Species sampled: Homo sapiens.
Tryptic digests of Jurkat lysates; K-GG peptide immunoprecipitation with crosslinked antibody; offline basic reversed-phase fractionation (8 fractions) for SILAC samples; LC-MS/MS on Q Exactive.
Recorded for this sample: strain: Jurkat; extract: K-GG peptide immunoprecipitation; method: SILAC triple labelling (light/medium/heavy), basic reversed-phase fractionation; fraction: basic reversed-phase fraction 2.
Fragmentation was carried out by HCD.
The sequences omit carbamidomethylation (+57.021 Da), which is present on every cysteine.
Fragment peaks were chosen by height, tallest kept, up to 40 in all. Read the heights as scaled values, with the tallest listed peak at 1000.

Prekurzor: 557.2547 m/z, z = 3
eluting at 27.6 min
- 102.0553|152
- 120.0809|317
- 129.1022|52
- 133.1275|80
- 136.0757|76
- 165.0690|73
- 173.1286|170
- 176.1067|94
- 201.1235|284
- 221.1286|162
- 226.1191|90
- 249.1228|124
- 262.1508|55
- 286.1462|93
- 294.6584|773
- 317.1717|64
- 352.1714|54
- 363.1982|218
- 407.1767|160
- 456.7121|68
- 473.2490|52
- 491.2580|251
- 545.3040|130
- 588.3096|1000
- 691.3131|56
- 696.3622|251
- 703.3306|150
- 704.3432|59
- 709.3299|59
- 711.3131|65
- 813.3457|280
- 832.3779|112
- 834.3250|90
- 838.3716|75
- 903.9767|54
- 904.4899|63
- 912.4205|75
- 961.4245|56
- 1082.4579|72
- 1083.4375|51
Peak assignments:
- y_2 +SR, 262.15
- y_3 +T, 363.20
- y_5 +PQ, 588.31
- y_5++, 294.66
- y_6 +D, 703.33
- y_6++, 352.17
- y_7 +E, 832.38
- y_8 +E, 961.42
- b_4, 491.26
- b_6 +SM, 709.33
- b_7 +E, 838.37
- b_9 +ED, 1082.46
- y_5-NH3++, 286.15
- b_4-H2O, 473.25
- b_6-H2O, 691.31
- internal-FT-CO, 221.13
- internal-PQ, 226.12
- internal-FT, 249.12
- imm(E), 102.06
- imm(F), 120.08
Likeliest peptide: NFTKSMEEDPQTSR (confidence 99%)
Modifications: none
Chemical formula: C68H108N20O27S
Calculated mass: 1668.7413 Da
Mass error: +0.6 ppm
Backbone bonds with an ion: 7 of 13
From protein: DNA-dependent protein kinase catalytic subunit (PRKDC, P78527)
Position in protein: 233-246
Observed mass: 1668.742 Da